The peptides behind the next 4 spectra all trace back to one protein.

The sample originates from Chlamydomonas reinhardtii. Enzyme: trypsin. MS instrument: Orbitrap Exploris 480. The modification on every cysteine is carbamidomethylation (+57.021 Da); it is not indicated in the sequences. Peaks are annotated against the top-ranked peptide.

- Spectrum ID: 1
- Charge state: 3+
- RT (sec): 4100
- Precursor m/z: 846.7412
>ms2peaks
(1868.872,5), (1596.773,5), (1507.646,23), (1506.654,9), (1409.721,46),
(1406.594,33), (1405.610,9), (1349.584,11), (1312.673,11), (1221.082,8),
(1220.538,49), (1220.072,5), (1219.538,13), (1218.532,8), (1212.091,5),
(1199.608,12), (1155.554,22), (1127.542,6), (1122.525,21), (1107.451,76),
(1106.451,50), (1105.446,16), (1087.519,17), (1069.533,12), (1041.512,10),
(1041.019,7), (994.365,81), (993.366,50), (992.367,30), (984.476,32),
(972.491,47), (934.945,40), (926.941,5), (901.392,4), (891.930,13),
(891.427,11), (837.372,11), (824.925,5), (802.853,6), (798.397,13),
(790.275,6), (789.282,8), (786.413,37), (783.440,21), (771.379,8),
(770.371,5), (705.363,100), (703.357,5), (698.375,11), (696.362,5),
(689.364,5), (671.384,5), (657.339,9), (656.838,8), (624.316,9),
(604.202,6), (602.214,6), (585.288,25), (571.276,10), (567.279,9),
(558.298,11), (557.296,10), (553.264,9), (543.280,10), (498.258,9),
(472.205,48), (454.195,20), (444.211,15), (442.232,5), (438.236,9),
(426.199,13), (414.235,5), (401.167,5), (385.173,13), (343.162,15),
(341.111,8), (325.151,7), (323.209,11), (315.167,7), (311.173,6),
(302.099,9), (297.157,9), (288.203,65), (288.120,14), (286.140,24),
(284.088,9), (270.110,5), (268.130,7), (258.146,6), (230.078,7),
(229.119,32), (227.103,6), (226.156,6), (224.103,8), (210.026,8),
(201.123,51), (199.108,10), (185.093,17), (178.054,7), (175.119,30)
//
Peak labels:
175.119,y1
288.203,y2
689.364,y6
786.413,y7
972.491,y8
1087.519,y9
1312.673,y11
656.838,y11(2+)
1409.721,y12
705.363,y12(2+)
798.397,y14(2+)
891.427,y16(2+)
1868.872,y17
934.945,y17(2+)
984.476,y18(2+)
1041.019,y19(2+)
1069.533,y20(2+)
1155.554,y22(2+)
1220.072,y23(2+)
229.119,b2
286.140,b3
401.167,b4
571.276,b6
696.362,y12-H2O(2+)
268.130,b3-H2O
553.264,b6-H2O
201.123,a2
258.146,a3
543.280,a6
230.078,int GDG
284.088,int EGD-H2O
302.099,int EGD
323.209,int PPK
343.162,int GDGL
438.236,int PPKD
624.316,int PPKDW
657.339,y11(2+) 13C
891.930,y16(2+) 13C
1041.512,y19(2+) 13C
Proposed peptide: VEGDGLVSADGEPPKDWPTQGDIR (0.99)

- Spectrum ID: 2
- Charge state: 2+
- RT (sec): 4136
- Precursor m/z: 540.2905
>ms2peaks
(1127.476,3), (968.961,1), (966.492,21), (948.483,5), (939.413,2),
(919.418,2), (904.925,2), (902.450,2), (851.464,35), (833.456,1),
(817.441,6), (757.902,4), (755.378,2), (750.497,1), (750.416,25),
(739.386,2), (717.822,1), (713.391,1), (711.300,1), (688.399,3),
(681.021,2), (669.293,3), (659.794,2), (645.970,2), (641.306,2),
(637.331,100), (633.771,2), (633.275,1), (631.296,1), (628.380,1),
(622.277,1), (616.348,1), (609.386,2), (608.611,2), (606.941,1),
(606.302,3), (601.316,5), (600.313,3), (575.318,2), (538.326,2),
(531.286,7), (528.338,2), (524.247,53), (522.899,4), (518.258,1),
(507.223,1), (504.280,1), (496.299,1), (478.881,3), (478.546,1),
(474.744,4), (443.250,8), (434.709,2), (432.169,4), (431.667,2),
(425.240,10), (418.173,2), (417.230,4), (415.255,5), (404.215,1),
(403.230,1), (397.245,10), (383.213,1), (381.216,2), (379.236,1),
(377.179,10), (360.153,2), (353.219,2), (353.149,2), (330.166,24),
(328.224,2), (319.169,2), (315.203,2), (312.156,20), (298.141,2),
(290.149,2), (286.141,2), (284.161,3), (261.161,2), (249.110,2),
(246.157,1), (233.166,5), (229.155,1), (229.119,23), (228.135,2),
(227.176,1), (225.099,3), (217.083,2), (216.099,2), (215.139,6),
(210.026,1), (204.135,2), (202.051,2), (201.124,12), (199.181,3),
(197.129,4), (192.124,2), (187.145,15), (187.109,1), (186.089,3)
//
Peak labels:
290.149,y2
377.179,y3
524.247,y4
637.331,y5
319.169,y5(2+)
750.416,y6
851.464,y7
966.492,y8
229.119,b2
330.166,b3
443.250,b4
360.153,y3-NH3
507.223,y4-NH3
833.456,y7-H2O
417.230,y7-H2O(2+)
948.483,y8-H2O
474.744,y8-H2O(2+)
312.156,b3-H2O
425.240,b4-H2O
538.326,b5-H2O
201.124,a2
415.255,a4
531.286,p-H2O(2+)
187.145,int TI-CO
197.129,int TI-H2O
199.181,int II-CO
215.139,int TI
217.083,int DT
227.176,int II
233.166,int IF-CO
261.161,int IF
328.224,int TII
Proposed peptide: LDTIIFSDR (0.99)

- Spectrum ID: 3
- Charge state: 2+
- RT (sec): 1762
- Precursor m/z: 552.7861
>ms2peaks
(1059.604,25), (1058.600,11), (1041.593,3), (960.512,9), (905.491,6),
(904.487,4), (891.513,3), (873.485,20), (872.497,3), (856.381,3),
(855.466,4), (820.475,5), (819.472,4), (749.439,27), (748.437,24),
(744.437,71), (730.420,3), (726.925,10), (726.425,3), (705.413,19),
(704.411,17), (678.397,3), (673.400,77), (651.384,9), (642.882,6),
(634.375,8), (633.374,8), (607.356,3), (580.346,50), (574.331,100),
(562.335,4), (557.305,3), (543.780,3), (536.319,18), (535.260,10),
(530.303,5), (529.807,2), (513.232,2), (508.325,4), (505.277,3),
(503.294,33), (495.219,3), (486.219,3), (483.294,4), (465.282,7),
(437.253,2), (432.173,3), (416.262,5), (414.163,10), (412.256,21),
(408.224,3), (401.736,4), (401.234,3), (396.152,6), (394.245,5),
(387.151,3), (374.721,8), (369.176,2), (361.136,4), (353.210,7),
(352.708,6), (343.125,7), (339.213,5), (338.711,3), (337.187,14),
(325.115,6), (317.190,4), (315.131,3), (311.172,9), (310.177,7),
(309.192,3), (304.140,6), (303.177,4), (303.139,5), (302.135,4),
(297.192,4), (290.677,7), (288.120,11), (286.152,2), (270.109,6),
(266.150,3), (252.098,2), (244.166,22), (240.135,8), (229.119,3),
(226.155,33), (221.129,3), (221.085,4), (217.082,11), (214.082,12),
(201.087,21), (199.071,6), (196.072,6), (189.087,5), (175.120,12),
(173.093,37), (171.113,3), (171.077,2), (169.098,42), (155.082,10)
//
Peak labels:
175.120,y1
303.177,y2
416.262,y3
503.294,y4
574.331,y5
673.400,y6
744.437,y7
873.485,y8
960.512,y9
361.136,b4
432.173,b5
286.152,y2-NH3
557.305,y5-NH3
726.425,y7-H2O
855.466,y8-H2O
214.082,b3-H2O
343.125,b4-H2O
414.163,b5-H2O
513.232,b6-H2O
543.780,p-H2O(2+)
270.109,int SEA-H2O
288.120,int SEA
Proposed peptide: GSSEAVASLQR (0.99)
Further peaks fit a co-eluting peptide: AEPAPKPAAAPAPAPAPK [z=3] - b2 201.087, y2 244.166, b4 369.176, y4 412.256, y5 483.294, y6 580.346, y7 651.384, y8 748.437, y9 819.472, b10 904.487, y12 1058.600

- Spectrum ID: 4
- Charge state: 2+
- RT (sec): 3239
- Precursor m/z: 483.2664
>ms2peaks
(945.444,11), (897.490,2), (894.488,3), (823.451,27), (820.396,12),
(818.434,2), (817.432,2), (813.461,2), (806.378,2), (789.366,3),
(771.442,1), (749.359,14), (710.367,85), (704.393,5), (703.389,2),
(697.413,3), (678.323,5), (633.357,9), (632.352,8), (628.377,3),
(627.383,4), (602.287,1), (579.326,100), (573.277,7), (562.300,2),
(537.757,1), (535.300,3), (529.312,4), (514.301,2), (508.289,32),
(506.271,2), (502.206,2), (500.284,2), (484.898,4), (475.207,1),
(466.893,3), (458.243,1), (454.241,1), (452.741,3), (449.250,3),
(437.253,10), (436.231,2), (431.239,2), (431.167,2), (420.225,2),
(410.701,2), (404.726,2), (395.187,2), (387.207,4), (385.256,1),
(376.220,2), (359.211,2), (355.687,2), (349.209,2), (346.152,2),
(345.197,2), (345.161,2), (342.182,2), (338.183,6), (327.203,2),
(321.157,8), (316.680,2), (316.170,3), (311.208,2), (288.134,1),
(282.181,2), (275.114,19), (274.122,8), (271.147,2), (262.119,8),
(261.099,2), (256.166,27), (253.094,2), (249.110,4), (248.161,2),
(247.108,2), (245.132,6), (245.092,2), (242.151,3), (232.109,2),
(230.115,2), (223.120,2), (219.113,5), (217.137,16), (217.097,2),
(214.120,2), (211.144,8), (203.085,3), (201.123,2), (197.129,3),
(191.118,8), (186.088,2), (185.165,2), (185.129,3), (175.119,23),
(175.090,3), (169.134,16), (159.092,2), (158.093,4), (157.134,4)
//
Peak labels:
175.119,y1
338.183,y2
437.253,y3
508.289,y4
579.326,y5
710.367,y6
355.687,y6(2+)
823.451,y7
894.488,y8
256.166,b3
387.207,b4
458.243,b5
158.093,y1-NH3
321.157,y2-NH3
420.225,y3-NH3
562.300,y5-NH3
359.211,a4
157.134,int AL-CO
175.090,int MA-CO
185.129,int AL
203.085,int MA
217.137,int LM-CO
242.151,int AAV
245.132,int LM
274.122,int MAA
316.170,int ALM
Proposed peptide: AALMAAVYR (0.99)

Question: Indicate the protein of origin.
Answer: Putative ABC transporter (CrMRP2, Q50JT7).

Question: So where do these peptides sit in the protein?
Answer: AALMAAVYR (187-195), GSSEAVASLQR (389-399), VEGDGLVSADGEPPKDWPTQGDIR (1139-1162), LDTIIFSDR (1355-1363).

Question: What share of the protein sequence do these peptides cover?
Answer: Of the 1416 residues in the protein, the peptides cover 53, or 4%.